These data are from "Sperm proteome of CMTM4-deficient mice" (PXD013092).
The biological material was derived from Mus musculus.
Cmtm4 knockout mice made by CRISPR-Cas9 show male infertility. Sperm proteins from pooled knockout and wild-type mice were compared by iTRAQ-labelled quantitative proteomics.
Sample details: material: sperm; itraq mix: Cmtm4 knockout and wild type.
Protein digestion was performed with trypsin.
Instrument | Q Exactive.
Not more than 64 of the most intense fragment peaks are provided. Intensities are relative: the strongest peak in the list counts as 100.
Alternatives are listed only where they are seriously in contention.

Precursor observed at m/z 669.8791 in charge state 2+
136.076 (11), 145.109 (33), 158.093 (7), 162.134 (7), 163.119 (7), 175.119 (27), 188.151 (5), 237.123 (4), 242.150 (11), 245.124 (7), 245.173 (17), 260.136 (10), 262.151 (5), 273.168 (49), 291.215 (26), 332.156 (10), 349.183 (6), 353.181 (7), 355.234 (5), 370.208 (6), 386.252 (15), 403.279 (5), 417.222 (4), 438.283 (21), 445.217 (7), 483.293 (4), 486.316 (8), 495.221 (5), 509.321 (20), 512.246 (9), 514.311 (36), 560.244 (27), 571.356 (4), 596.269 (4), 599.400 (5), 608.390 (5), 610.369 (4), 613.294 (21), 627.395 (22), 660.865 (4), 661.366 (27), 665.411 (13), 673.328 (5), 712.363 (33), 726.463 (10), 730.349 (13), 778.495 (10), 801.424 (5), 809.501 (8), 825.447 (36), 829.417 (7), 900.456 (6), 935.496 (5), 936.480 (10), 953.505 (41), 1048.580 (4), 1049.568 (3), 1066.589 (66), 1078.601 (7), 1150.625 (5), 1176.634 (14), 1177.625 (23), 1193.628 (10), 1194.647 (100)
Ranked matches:
1. (itraq4)-QLQLVTYSSR: very strong
Modified residues: an iTRAQ 4-plex tag on the N-terminus | Molecular formula: C56[13C]3H99N16[15N]O18 | Species: Mus musculus
Fragment assignments:
1066.589: y9
273.168: b1
953.505: y8
825.447: y7
514.311: b3
145.109: cleaved tag
712.363: y6
661.366: parent-NH3++
175.119: y1
627.395: b4
613.294: y5
245.173: a1
386.252: b2
136.076: immonium Y
242.150: internal-LQ
726.463: b5
936.480: y8-NH3
332.156: y3-NH3
512.246: y4
809.501: b6-H2O
486.316: a3
158.093: y1-NH3
245.124: y2-NH3
349.183: y3
935.496: y8-H2O
262.151: y2
355.234: internal-LQL
495.221: y4-NH3
599.400: a4
1048.580: y9-H2O
596.269: y5-NH3
610.369: b4-NH3
1049.568: y9-NH3